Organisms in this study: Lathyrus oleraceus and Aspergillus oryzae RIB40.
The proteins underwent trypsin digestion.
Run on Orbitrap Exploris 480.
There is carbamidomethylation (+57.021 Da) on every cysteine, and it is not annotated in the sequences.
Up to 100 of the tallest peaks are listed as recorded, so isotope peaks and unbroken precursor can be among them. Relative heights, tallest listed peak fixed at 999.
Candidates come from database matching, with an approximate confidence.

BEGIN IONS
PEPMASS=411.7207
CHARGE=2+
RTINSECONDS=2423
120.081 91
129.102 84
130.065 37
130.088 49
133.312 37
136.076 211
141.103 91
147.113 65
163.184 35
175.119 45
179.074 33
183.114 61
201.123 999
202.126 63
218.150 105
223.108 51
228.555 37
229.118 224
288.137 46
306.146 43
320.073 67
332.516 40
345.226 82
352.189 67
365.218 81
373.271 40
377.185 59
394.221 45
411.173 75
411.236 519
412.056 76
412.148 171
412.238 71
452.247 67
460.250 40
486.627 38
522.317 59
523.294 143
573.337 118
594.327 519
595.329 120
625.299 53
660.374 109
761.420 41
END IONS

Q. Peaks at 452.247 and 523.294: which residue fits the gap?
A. It works out to 71.047, which fits alanine (A) (residue mass 71.037).

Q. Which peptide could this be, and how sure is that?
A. DLAASFAK
Probability correct: 99%
Could also be: -

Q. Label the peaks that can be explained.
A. 120.081 Imm-F; 129.102 y1-H2O; 130.088 y1-NH3; 147.113 y1; 201.123 a2; 202.126 a2 13C; 218.150 y2; 229.118 b2; 288.137 ASF-H2O internal; 306.146 ASF internal; 365.218 y3; 377.185 AASF internal; 452.247 y4; 523.294 y5; 594.327 y6; 595.329 y6 13C

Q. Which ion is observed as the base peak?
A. m/z 201.123 is due to a2, that is, the first 2 residues (DL), charge 1+, minus CO.

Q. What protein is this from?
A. DNA, SC111 (AO090701000344, Q2U8P6, Aspergillus oryzae), residues 194 to 201.

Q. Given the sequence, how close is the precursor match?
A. We calculate m/z 411.7214, so the error is -1.8 ppm.

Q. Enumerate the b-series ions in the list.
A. b2.